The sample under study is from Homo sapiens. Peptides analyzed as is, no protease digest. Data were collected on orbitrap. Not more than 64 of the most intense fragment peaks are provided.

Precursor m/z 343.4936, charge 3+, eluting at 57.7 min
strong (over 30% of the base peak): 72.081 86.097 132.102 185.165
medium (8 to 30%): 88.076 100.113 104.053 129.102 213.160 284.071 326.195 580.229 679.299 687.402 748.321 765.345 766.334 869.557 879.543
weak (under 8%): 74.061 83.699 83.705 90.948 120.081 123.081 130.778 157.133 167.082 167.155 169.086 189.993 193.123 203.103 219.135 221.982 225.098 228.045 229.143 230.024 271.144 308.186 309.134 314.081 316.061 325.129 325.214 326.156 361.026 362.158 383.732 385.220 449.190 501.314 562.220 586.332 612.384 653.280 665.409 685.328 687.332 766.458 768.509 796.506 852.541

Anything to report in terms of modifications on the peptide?
None.

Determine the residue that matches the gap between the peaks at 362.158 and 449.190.
The match is serine (S): gap 87.032, residue mass 87.032.

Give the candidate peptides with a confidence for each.
1) SHHSMVSML - very strong, 99%

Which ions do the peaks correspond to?
86.10 immonium L/I | 132.10 y1+ | 72.08 immonium V | 104.05 immonium M | 748.32 b7-H2O+ | 766.33 b7+ | 679.30 b6+ | 580.23 b5+ | 449.19 b4+ | 225.10 b2+ | 562.22 b5-H2O+ | 362.16 b3+

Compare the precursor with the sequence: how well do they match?
We calculate m/z 343.4933, so the error is +1.0 ppm.